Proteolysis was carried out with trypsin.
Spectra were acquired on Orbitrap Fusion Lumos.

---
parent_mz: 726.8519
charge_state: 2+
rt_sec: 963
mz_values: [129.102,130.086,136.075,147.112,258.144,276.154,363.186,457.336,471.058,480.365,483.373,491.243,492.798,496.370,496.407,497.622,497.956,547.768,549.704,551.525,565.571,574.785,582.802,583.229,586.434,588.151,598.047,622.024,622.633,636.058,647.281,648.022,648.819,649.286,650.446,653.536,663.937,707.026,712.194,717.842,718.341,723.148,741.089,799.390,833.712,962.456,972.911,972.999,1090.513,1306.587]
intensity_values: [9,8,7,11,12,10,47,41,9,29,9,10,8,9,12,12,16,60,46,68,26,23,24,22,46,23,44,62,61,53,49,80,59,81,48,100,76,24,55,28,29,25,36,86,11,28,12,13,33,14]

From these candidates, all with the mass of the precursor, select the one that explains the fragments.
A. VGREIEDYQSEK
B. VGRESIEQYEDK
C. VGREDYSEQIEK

The answer is A.

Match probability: 0.99
Explained peaks: 799.390 = b7, 363.186 = y3, 1090.513 = b9, 718.341 = p-NH3²⁺, 717.842 = p-H2O²⁺, 962.456 = b8, 1306.587 = b11, 258.144 = y2-H2O, 147.112 = y1, 276.154 = y2, 491.243 = y4, 129.102 = a2, 130.086 = y1-NH3, 136.075 = imm. Y